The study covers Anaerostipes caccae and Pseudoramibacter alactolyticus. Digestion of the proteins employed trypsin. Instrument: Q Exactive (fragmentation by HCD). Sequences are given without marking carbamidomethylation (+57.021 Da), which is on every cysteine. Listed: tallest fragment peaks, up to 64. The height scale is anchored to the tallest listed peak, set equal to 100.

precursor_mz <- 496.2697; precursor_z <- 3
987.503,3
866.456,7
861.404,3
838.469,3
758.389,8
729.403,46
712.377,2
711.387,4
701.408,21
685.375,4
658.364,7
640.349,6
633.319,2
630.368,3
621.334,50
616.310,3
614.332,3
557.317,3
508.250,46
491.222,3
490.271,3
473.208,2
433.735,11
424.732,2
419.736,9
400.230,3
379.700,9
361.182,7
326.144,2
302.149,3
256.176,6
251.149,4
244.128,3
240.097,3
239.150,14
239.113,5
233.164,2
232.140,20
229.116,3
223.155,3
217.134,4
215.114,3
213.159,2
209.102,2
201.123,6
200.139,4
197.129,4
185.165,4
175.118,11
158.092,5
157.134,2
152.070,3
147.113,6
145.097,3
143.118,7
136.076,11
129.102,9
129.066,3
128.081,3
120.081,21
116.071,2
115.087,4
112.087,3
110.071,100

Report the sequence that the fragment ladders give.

Taking the precursor at m/z 496.2697 with its charge of 3+, we get a neutral mass of 1485.787 Da.

y series, reading in from the C-terminus, initial value water plus a proton (19.018):
y1 175.118: +156.100 = R
y2 232.140: +57.022 = G
y3 361.182: +129.042 = E
y4 508.250: +147.068 = F
y5 621.334: +113.084 = L/I
y6 758.389: +137.055 = H
y(n) 987.503: +229.114 = possibly Q + T
Spacing between the final y ion and MH+: 499.29 = a gap that this step does not resolve

b series, read from the N-terminus, starting from a proton (1.007):
b2 256.176: +255.169 = possibly R + V
b(n) 557.317: +301.141 = a gap that this step does not resolve
b(n) 658.364: +101.047 = T
b(n) 729.403: +71.039 = A
b(n) 866.456: +137.053 = H

Given the precursor mass, the b ion at 256.176 and the y ion at 987.503 break bonds that are 244.12 apart: possibly F + P, or L/I + M
Given the precursor mass, the b ion at 557.317 and the y ion at 987.503 break bonds that are 57.02 apart: G

What the steps support is [255.169 Da][244.12 Da]GTAHLFEGR; they leave the rest open. L stands for leucine or isoleucine, which have the same mass.

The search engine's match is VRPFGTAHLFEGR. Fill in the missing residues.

The gap of 255.169 is VR, calculated 255.170.
The gap of 244.12 is PF, calculated 244.121.
Whole peptide: calculated 1485.784 Da, measured 1485.787.

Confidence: secure, 99%
Ion assignments: immonium H at 110.071 | y5 at 621.334 | b7 at 729.403 | y4 at 508.250 | b2-NH3++ at 120.081 | a7 at 701.408 | y2 at 232.140 | b2-NH3 at 239.150 | b8++ at 433.735 | y1 at 175.118 | y6++ at 379.700 | y6 at 758.389 | b8 at 866.456 | b6 at 658.364 | y3 at 361.182 | b6-H2O at 640.349 | b2 at 256.176 | y1-NH3 at 158.092 | HL internal at 251.149 | b7-H2O at 711.387 | immonium R-NH3 at 112.087 | y2-NH3 at 215.114 | b9++ at 490.271 | y11++ at 616.310 | HL-CO internal at 223.155 | y9 at 987.503 | b5 at 557.317 | y4-NH3 at 491.222 | a6 at 630.368 | a8 at 838.469 | PFG internal at 302.149 | AH internal at 209.102 | b8-H2O++ at 424.732 | b7-NH3 at 712.377